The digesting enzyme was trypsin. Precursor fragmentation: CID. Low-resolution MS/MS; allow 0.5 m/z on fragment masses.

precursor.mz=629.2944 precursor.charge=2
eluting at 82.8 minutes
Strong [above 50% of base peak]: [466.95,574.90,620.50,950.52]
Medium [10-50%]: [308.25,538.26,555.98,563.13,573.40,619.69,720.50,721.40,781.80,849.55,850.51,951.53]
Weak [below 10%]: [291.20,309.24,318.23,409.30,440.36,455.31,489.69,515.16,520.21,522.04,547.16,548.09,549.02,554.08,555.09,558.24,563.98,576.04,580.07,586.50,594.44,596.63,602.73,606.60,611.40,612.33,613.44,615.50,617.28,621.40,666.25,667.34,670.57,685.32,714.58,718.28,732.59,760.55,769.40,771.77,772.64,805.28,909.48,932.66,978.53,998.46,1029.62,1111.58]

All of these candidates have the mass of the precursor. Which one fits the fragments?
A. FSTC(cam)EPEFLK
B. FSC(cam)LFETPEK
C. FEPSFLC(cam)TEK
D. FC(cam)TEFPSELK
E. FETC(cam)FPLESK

Option: D; peptide: FC(cam)TEFPSELK. The matched b and y ions number 3 for A, 2 for B, 3 for C, 11 for D and 7 for E.

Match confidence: 99%
Assignments:
308.25: b2
409.30: b3
466.95: y8-H2O^2+
520.21: b4-H2O
538.26: b4
555.98: y9^2+
573.40: y5
620.50: parent-H2O^2+
667.34: b5-H2O
685.32: b5
720.50: y6
721.40: y6 isotope
849.55: y7
850.51: y7 isotope
950.52: y8
951.53: y8 isotope
998.46: b8
1111.58: b9